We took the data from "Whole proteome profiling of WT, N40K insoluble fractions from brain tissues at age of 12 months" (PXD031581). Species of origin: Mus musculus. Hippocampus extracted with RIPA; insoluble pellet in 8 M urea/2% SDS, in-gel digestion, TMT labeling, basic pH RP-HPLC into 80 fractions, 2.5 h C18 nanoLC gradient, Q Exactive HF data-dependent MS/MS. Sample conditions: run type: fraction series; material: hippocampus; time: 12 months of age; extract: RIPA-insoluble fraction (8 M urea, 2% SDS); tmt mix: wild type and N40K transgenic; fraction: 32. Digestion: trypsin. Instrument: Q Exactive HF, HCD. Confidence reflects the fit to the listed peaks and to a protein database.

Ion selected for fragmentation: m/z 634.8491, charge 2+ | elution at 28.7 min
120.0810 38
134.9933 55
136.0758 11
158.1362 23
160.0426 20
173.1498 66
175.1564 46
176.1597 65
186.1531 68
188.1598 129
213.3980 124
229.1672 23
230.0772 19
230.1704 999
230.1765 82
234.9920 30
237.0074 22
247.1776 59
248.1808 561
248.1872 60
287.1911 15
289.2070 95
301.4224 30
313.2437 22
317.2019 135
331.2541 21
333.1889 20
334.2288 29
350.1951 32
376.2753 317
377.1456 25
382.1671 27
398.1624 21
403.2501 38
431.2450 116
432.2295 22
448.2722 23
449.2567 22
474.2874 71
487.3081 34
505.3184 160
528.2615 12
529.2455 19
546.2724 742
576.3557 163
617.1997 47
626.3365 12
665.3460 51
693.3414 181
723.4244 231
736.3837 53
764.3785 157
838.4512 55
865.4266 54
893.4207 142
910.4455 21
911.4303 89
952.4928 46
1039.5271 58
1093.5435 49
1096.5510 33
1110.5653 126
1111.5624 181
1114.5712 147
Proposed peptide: [TMT6plex]-SNDFAEK[TMT6plex], 0.99
PTMs: a TMT 6/10/11-plex tag on the N-terminus and a TMT 6/10/11-plex tag on K7 | Chemical formula: C50[13C]8H91N11[15N]2O18 | Calculated monoisotopic mass: 1267.6814 Da | Explained intensity: 60% | Bonds covered: 6 of 6 | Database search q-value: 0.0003 | From protein: Lysocardiolipin acyltransferase 1 (Lclat1, Q3UN02)
Peak identities: [(230.1704, "cleaved tag"), (546.2724, "b3+"), (376.2753, "y1+"), (723.4244, "y4+"), (693.3414, "b4+"), (576.3557, "y3+"), (505.3184, "y2+"), (764.3785, "b5+"), (893.4207, "b6+"), (317.2019, "b1+"), (431.2450, "b2+"), (289.2070, "a1+"), (838.4512, "y5+"), (865.4266, "a6+"), (736.3837, "a5+"), (665.3460, "a4+"), (952.4928, "y6+"), (403.2501, "a2+"), (120.0810, "imm. F"), (487.3081, "y2-H2O+"), (377.1456, "int. NDF"), (529.2455, "b3-NH3+"), (230.0772, "int. ND"), (626.3365, "precursor-NH3++"), (528.2615, "b3-H2O+")]